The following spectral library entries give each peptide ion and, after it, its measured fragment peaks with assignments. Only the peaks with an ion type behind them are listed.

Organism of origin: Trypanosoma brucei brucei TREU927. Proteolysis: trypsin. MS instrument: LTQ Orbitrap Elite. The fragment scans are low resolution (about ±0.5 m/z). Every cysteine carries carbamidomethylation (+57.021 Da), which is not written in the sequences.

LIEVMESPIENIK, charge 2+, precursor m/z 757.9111
227.18 12 b2
356.17 28 b3
374.34 7 y3
455.27 11 b4
503.29 9 y4
558.49 11 a5
569.38 5 b5-NH3
586.37 20 b5
616.53 6 y5
645.07 14 y11++
687.34 5 a6
713.51 56 y6
714.58 8 y6 M+1
715.51 31 b6
716.45 5 b6 M+1
749.13 16 precursor-H2O++
784.53 7 b7-H2O
800.53 100 y7
801.50 28 y7 M+1
802.47 20 b7
803.45 8 b7 M+1
929.55 63 y8
930.63 9 y8 M+1
1060.60 42 y9
1061.61 20 y9 M+1
1141.76 9 b10
1142.75 6 b10 M+1
1159.64 21 y10
1255.71 8 b11
1288.78 18 y11
1289.84 6 y11 M+1
1368.74 12 b12
1369.84 9 b12 M+1
Confidence in the match: confident

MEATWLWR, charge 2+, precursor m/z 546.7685
175.04 8 y1
233.06 23 a2
261.03 50 b2
332.15 16 b3
361.19 30 y2
415.17 7 b4-H2O
433.23 13 b4
474.24 39 y3
475.31 3 y3 M+1
537.89 100 precursor-H2O++
591.32 4 a5
601.20 8 b5-H2O
602.25 3 b5-H2O M+1
619.30 9 b5
660.43 30 y4
661.42 7 y4 M+1
714.32 9 b6-H2O
715.34 3 b6-H2O M+1
732.38 10 b6
733.38 3 b6 M+1
761.38 32 y5
762.47 8 y5 M+1
814.48 4 y6-H2O
832.47 96 y6
833.53 28 y6 M+1
918.41 5 b7
961.61 17 y7
962.66 6 y7 M+1
Confidence in the match: confident

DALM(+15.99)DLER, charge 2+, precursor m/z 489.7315
159.04 7 a2
175.12 11 y1
187.08 18 b2
272.19 6 a3
282.18 4 b3-H2O
300.21 14 b3
304.18 20 y2
340.20 5 y5++
396.67 100 y6++
417.31 8 y3
429.27 9 b4-H2O
430.45 3 b4-H2O M+1
432.43 81 y7++
447.21 20 b4
480.47 48 precursor-H2O++
532.28 36 y4
533.37 3 y4 M+1
562.22 5 b5
657.35 5 b6-H2O
679.33 61 y5
680.37 9 y5 M+1
786.33 4 b7-H2O
792.47 17 y6
804.41 6 b7
863.52 6 y7
Confidence in the match: confident